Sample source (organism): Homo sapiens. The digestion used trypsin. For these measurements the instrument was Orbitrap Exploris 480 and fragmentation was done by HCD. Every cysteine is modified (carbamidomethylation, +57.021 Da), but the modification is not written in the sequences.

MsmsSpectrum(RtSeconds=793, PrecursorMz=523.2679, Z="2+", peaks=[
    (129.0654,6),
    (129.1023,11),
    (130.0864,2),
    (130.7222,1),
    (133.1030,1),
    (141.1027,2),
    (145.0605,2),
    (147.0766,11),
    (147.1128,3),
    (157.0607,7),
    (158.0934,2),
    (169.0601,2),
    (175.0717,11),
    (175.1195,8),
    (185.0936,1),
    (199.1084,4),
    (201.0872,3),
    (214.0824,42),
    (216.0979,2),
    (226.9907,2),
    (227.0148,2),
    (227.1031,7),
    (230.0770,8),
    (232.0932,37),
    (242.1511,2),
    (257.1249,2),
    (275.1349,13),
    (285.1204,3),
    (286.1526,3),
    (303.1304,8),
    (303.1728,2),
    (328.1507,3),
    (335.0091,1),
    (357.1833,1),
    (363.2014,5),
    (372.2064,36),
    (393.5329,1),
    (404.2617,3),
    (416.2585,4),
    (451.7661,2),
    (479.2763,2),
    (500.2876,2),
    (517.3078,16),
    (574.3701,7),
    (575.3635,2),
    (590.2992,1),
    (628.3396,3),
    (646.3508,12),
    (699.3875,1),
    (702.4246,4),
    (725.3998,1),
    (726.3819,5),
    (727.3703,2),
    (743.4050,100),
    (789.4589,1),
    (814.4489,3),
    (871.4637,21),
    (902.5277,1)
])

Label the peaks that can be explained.
175.1195: y1 +R, 416.2585: y3 +LQ, 517.3078: y4 +T, 646.3508: y5 +E, 743.4050: y6 +P, 372.2064: y6++, 814.4489: y7 +A, 871.4637: y8 +G, 175.0717: b2 +SS, 232.0932: b3 +G, 303.1304: b4 +A, 158.0934: y1-NH3, 286.1526: y2-NH3, 500.2876: y4-NH3, 628.3396: y5-H2O, 725.3998: y6-H2O, 726.3819: y6-NH3, 363.2014: y6-H2O++, 157.0607: b2-H2O, 214.0824: b3-H2O, 285.1204: b4-H2O, 147.0766: a2, 275.1349: a4, 129.0654: internal GA, 145.0605: internal SG, 199.1084: internal PE-CO, 216.0979: internal SGA, 227.1031: internal PE, 242.1511: internal LQ, 328.1507: internal PET

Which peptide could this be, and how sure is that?
SSGAPETLQR
Certainty: 0.99
Other possibilities: nothing close

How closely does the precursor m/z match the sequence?
The expected m/z is 523.2673, making the error +1.2 ppm.